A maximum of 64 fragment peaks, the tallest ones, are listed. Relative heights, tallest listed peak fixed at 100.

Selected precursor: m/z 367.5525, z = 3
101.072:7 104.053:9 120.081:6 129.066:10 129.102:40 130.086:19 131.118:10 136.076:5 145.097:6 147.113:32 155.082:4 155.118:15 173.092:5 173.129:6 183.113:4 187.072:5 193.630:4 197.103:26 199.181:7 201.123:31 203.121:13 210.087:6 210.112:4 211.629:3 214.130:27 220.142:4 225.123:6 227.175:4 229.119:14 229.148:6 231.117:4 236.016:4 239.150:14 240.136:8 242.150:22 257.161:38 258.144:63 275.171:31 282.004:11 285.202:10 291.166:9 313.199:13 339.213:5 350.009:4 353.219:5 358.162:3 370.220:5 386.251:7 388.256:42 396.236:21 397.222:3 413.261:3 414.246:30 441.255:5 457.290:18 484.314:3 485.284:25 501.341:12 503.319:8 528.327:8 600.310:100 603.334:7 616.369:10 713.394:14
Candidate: GRVTADLIQK
Assignment confidence: near certain
Mods: none
Chemical formula: C47H85N15O15
Backbone bonds with an ion: 8 of 9
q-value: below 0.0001
From protein: 2-oxoglutarate dehydrogenase E1 component (odhA, P23129)
Residues: 65-74
Measured neutral mass: 1099.636 Da
Assigned peaks:
101.072 7 imm(Q)
104.053 9 none
120.081 6 none
129.066 10 none
129.102 40 y1-18
130.086 19 y1-17
131.118 10 none
136.076 5 none
145.097 6 int. TA-28
147.113 32 y1
155.082 4 int. TA-18
155.118 15 none
173.092 5 int. TA
173.129 6 int. VT-28
183.113 4 int. VT-18
187.072 5 int. AD
193.630 4 none
197.103 26 b2-17
199.181 7 int. LI-28
201.123 31 int. VT
203.121 13 none
210.087 6 none
210.112 4 none
211.629 3 none
214.130 27 b2
220.142 4 none
225.123 6 none
227.175 4 int. LI
229.119 14 int. DL
229.148 6 none
231.117 4 none
236.016 4 none
239.150 14 none
240.136 8 none
242.150 22 int. IQ
257.161 38 y2-18
258.144 63 y2-17
275.171 31 y2
282.004 11 none
285.202 10 a3
291.166 9 none
313.199 13 b3
339.213 5 none
350.009 4 none
353.219 5 none
358.162 3 none
370.220 5 none
386.251 7 a4
388.256 42 y3
396.236 21 b4-18
397.222 3 b4-17
413.261 3 none
414.246 30 b4
441.255 5 none
457.290 18 a5
484.314 3 y4-17
485.284 25 b5
501.341 12 y4
503.319 8 none
528.327 8 none
600.310 100 b6
603.334 7 none
616.369 10 y5
713.394 14 b7

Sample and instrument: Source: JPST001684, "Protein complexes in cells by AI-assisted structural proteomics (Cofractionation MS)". The material is from Bacillus subtilis subsp. subtilis str. 168. Conditions of this sample: strain: 168. Digestion enzyme: trypsin. MS instrument: Q Exactive.